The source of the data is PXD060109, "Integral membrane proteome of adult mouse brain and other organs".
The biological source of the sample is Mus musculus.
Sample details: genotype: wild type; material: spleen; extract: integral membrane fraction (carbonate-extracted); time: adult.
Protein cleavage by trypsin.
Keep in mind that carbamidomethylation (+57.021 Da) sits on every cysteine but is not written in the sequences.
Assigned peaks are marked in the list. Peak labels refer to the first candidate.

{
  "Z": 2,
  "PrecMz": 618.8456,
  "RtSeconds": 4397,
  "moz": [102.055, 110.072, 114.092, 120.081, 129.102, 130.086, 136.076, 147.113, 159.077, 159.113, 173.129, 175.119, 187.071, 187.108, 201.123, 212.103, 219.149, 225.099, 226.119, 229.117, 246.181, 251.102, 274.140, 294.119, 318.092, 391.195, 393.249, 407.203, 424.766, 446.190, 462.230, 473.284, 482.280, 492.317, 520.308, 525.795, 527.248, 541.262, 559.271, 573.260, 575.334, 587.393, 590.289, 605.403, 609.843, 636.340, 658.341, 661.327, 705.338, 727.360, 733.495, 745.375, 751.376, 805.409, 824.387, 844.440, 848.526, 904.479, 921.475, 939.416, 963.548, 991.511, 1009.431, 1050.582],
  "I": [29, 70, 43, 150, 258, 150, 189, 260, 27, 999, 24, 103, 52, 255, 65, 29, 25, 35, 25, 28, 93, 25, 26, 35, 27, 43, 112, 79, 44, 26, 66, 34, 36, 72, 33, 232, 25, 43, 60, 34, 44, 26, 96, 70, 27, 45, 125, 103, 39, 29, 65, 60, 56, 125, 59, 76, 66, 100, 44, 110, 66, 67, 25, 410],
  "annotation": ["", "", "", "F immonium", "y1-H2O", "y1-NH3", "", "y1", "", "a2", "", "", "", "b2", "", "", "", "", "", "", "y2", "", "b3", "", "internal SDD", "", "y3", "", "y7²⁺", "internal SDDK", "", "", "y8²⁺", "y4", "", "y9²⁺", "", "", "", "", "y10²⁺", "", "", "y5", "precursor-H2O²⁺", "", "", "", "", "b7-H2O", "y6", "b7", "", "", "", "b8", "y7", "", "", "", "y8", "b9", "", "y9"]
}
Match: SVSDDKLVFVK
Est. probability: 0.99
Molecular formula: C56H93N13O18 | Theoretical neutral mass: 1235.6762 Da | Mass error: +0.4 ppm | Matched intensity: 63% | Source protein: Anoctamin-6 (Ano6, Q6P9J9)